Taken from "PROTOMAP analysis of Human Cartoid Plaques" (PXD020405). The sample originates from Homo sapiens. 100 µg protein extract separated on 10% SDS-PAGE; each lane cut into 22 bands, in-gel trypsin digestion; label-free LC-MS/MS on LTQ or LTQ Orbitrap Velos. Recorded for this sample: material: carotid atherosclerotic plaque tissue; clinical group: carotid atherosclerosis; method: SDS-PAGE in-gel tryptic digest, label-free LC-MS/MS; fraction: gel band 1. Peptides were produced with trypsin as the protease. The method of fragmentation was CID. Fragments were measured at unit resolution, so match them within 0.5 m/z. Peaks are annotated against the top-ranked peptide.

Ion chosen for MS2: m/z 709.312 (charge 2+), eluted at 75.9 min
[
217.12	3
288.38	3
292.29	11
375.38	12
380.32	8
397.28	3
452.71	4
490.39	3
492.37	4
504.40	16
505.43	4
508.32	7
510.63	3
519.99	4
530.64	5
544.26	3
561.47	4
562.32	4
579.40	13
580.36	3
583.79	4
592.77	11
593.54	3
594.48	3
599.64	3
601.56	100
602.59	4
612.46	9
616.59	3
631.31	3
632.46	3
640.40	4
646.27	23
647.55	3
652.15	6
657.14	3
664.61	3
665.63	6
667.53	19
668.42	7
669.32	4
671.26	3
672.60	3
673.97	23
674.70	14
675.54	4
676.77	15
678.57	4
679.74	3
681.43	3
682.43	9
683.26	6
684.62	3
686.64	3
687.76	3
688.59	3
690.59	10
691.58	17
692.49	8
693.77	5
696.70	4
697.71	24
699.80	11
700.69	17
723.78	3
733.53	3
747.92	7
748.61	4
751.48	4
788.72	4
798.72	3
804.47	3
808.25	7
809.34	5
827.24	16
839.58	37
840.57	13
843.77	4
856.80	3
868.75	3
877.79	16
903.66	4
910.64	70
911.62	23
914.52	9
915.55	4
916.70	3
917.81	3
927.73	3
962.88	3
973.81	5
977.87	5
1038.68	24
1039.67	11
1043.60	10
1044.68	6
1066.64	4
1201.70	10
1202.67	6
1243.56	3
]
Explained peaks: y2 288.38, y3 375.38, b3 380.32, b4-H2O 490.39, y4 504.40, y4 iso1 505.43, b4 508.32, b5-H2O 561.47, b5-NH3 562.32, b5 579.40, b5 iso1 580.36, y9++ 601.56, y5 667.53, y5 iso1 668.42, p-H2O++ 700.69, b6-H2O 733.53, b6 751.48, y6 839.58, y6 iso1 840.57, y7 910.64, y7 iso1 911.62, b7 914.52, b7 iso1 915.55, y8 1038.68, y8 iso1 1039.67, b8 1043.60, b8 iso1 1044.68, y9 1201.70, y9 iso1 1202.67
Peptide: SEYQAD[+57.0215]YESLR (good, 90%)
Share of listed intensity explained: 51% | From protein: Apolipoprotein B-100 (APOB, P04114) | Protein positions: 1600-1610 | Species: Homo sapiens | Residues the ladder does not order: S1-E2, L10-R11